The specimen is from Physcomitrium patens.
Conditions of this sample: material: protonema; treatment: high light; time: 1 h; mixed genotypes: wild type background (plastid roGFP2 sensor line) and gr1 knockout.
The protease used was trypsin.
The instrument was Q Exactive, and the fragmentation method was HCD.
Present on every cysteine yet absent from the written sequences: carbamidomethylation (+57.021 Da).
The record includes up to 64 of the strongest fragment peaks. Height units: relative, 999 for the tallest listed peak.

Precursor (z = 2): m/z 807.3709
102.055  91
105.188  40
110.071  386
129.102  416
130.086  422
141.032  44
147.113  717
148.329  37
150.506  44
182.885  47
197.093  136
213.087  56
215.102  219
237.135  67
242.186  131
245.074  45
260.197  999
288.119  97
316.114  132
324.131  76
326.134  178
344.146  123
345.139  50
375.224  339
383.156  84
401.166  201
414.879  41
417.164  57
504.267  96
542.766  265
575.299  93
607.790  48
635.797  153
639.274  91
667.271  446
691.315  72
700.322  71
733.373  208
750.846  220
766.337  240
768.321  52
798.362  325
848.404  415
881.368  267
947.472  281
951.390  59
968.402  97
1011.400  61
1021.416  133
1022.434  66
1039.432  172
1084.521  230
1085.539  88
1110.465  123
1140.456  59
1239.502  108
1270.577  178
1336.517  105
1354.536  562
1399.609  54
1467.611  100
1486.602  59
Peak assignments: y1 at 147.11, y2 at 260.20, y3 at 375.22, y4 at 504.27, y5 at 575.30, y7 at 733.37, y8 at 848.40, y9 at 947.47, y10 at 1084.52, y10^2 at 542.77, y12 at 1270.58, y12^2 at 635.80, y13 at 1399.61, y13^2 at 700.32, y14^2 at 750.85, b2 at 215.10, b3 at 344.15, b4 at 401.17, b6 at 667.27, b7 at 766.34, b8 at 881.37, b9 at 968.40, b10 at 1039.43, b11 at 1110.47, b12 at 1239.50, b13 at 1354.54, b14 at 1467.61, y1-H2O at 129.10, y1-NH3 at 130.09, y2-H2O at 242.19, y13-H2O^2 at 691.32, b2-H2O at 197.09, b3-H2O at 326.13, b4-H2O at 383.16, b10-H2O at 1021.42, b13-H2O at 1336.52, a6 at 639.27, precursor-H2O^2 at 798.36, int HV at 237.14, int ED at 245.07, int TEG at 288.12, int EGE at 316.11, int GEH at 324.13, int DSAA at 345.14, int TEGE at 417.16, imm. E at 102.06, imm. H at 110.07
Shortlist:
* (ac)-ATEGEHVDSAAEDLK	99%
PTMs: acetylation on the N-terminus
Monoisotopic mass: 1612.7217 Da
Share of listed intensity explained: 93%
Bonds covered: 14 of 14
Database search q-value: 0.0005
Organism: Physcomitrium patens
Order taken from the database: none